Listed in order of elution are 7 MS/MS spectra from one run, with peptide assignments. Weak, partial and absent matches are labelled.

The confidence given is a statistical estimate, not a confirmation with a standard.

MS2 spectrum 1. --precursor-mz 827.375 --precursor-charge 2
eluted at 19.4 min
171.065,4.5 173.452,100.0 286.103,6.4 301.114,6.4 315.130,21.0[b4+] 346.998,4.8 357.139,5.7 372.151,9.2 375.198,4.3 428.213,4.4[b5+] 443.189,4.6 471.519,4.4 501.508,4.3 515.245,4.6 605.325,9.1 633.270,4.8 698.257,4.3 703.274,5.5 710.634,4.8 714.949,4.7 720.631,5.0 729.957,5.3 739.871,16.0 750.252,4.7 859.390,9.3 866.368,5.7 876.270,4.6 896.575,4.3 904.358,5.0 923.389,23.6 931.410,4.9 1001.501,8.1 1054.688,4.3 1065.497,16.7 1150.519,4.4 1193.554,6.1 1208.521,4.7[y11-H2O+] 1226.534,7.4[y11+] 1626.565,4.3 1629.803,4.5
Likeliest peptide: GAGEILLTSM[Oxidation]DC[Carbamidomethyl]DGAK (confidence 0.45)

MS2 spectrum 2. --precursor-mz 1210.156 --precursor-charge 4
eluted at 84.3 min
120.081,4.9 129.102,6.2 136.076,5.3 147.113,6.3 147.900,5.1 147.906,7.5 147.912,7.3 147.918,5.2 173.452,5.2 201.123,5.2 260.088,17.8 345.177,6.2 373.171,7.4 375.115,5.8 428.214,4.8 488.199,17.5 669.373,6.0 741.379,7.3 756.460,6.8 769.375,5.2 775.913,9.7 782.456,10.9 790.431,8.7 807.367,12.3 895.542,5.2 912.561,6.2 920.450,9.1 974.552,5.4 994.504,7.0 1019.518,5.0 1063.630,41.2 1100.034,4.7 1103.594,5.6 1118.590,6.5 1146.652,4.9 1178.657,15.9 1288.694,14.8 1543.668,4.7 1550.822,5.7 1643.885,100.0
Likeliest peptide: no peptide assigned

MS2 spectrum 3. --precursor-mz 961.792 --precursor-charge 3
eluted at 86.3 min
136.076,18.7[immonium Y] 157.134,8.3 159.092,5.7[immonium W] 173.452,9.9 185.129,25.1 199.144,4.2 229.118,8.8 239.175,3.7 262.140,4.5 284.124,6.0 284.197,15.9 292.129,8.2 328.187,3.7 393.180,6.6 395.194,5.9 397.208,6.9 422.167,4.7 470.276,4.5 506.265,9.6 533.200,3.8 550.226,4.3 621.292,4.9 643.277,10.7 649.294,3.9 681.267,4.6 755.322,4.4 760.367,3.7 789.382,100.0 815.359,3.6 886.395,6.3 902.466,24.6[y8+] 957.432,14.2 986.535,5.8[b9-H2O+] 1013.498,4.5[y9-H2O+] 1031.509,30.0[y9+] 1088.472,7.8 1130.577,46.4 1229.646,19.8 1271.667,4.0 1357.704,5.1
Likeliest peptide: ESFLNALKTC[Carbamidomethyl]AHWMYEWGEGNVIK (confidence 0.60)

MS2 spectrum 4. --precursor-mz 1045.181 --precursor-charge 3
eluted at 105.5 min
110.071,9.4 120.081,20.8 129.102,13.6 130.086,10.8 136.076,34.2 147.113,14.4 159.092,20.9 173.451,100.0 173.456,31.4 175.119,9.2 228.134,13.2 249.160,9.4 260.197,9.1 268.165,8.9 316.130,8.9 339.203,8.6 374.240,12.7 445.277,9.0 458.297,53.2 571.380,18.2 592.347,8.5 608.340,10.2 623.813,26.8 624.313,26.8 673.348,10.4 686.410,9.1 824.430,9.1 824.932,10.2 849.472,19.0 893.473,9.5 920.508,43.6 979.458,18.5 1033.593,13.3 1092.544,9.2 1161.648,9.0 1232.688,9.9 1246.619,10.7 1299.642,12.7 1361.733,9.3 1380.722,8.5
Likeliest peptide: unassigned

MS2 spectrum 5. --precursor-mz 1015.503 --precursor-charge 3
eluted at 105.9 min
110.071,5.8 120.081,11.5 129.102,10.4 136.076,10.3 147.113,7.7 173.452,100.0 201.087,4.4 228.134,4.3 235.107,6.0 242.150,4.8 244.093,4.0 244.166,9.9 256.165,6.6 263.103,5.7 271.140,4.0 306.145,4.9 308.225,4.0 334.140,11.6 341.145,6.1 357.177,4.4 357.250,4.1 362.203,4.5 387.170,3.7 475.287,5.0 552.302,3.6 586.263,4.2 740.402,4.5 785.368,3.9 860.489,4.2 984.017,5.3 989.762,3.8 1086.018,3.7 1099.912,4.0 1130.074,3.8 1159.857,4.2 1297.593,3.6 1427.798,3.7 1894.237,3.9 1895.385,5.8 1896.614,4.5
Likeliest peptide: no confident match

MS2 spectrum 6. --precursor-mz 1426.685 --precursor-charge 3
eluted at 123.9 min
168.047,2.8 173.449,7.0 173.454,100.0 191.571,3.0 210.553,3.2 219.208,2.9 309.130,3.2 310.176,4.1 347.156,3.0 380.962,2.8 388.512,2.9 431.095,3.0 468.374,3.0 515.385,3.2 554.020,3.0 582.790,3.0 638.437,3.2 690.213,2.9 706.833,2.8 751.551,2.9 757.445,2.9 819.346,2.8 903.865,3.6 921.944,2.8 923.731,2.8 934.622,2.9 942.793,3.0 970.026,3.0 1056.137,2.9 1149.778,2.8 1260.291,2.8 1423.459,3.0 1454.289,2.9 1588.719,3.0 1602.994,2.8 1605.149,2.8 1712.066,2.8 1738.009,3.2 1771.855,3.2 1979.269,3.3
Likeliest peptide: unassigned

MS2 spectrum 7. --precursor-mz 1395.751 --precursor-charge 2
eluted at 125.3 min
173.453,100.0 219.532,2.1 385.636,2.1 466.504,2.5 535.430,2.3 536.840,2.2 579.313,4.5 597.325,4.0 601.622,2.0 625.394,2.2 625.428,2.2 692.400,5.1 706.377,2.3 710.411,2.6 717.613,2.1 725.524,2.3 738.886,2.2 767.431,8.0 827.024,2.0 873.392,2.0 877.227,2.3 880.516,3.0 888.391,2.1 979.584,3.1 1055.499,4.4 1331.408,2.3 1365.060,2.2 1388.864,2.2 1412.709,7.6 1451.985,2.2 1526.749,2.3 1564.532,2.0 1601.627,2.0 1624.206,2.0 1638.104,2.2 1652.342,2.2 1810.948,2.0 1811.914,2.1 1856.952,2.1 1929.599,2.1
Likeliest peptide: no reliable match

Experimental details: Organisms in this study: Sulfurospirillum multivorans and Sulfurospirillum cavolei NBRC 109482. Conditions of this sample: material: cells; extract: crude extract, short SDS gel cleanup. Digest: trypsin. The measurements used Orbitrap Fusion as the mass spectrometer and HCD for fragmentation.